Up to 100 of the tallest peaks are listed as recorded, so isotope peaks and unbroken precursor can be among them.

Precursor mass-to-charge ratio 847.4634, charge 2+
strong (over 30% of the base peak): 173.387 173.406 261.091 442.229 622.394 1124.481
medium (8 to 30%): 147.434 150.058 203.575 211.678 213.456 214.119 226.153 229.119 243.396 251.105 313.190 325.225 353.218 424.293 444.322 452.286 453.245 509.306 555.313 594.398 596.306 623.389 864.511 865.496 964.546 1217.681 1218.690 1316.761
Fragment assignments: y1 +M at 150.06; b4 at 353.22; b5 +V at 452.29; b6 +G at 509.31; b7 +I at 622.39; b9 +IE at 864.51; b13 at 1217.68; b14 +V at 1316.76; y2-H2O at 261.09; a3 at 226.15; a4 at 325.23; a5 at 424.29; a7 at 594.40; b13 isotope at 1218.69
Call: GPVVVGIIEGPAQVVEM
Conf.: almost certain, 99%
Molecular formula: C76H128N18O23S
Precursor error: +0.1 ppm
Intensity explained: 39%
Bonds covered: 8 of 16
Protein's organism: Ferrimicrobium acidiphilum
Precursor neutral mass: 1692.912 Da
Cleavage: one end was not made by the enzyme

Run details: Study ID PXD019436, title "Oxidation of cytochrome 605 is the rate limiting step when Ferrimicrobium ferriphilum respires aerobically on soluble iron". The sample material stems from Ferrimicrobium acidiphilum DSM 19497. Cleavage enzyme: trypsin. Run on Orbitrap Fusion, fragmented with HCD.